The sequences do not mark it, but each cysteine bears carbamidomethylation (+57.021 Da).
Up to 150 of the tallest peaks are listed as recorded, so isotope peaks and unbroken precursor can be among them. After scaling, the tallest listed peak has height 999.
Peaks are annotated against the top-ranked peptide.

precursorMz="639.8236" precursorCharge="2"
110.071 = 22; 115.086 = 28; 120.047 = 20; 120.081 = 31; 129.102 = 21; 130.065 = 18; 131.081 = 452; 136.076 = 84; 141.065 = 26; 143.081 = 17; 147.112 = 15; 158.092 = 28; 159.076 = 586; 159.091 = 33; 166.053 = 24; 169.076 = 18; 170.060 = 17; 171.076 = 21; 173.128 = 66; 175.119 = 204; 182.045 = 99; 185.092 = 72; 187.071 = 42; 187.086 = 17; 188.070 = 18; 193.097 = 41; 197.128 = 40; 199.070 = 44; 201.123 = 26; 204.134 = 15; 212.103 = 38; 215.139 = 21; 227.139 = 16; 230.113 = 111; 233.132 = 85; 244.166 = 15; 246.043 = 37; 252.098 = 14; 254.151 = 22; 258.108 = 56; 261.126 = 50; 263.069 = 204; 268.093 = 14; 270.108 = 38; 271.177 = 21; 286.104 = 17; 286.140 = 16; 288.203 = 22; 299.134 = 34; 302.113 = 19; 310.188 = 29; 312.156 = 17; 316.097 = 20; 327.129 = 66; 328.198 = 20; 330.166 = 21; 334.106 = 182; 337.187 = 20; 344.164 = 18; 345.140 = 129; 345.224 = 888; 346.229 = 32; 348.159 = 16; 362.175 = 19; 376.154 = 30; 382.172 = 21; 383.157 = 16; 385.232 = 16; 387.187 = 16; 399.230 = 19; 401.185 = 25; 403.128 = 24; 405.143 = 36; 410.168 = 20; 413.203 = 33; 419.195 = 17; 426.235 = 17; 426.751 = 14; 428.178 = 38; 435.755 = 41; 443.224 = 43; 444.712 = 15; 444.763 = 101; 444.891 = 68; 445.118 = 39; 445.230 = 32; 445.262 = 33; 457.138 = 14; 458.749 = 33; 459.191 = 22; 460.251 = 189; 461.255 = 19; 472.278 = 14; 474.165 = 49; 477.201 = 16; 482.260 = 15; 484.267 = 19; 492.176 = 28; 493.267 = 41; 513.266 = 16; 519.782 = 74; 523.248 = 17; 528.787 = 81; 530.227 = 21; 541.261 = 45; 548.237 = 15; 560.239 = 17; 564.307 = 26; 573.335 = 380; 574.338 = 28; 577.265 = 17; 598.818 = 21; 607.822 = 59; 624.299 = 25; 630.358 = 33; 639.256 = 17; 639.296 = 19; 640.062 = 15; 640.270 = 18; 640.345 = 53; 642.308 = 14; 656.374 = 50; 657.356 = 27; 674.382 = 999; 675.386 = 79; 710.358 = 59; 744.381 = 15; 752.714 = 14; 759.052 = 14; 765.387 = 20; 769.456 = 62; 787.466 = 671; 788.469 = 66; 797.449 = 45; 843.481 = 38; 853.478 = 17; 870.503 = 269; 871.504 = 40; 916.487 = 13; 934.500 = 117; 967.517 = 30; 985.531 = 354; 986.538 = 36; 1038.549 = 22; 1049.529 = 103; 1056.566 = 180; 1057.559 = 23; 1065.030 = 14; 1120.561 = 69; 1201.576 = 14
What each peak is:
ion	m/z
a2	131.081
b2-H2O	141.065
y1-NH3	158.092
b2	159.076
y1	175.119
internal-LT-H2O	197.128
internal-LT	215.139
y2-NH3	271.177
internal-LDG	286.140
y2	288.203
internal-TLD-H2O	312.156
internal-SDM-H2O	316.097
y3-NH3	328.198
internal-TLD	330.166
internal-SDM	334.106
y3	345.224
y3+i	346.229
y7-H2O²⁺	385.232
internal-TLDG	387.187
internal-ASDM	405.143
y4-NH3	443.224
y4	460.251
y4+i	461.255
b5-H2O	474.165
b5	492.176
y5	573.335
y5+i	574.338
y6-H2O	656.374
y6-NH3	657.356
y6	674.382
y6+i	675.386
y7-H2O	769.456
y7	787.466
y7+i	788.469
y10	1120.561
Best candidate: SASDMLTLDGIR (high)
Mods: none
Monoisotopic mass: 1277.6286 Da
Precursor mass error: +3.2 ppm
Backbone bonds with an ion: 8 of 11
Source protein: Chorismate mutase (LOC111012178, A0A6J1CK71)
Observed mass: 1277.633 Da
Termini: one end was not made by the enzyme
Residues whose order the peaks leave open: S1-A2, S3-M5

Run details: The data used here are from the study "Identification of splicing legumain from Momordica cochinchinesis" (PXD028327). The sample was taken from Momordica cochinchinensis. Seed extract purified by cation exchange and size exclusion; 30 kDa SDS-PAGE band reduced, alkylated, in-gel digested with trypsin or chymotrypsin; UltiMate 3000 UHPLC with Orbitrap Elite, HCD fragmentation. Conditions of this sample: material: seed; extract: purified legumain fraction, SDS-PAGE gel band. Proteolysis was carried out with trypsin. Which instrument and fragmentation? LTQ Orbitrap Elite and HCD.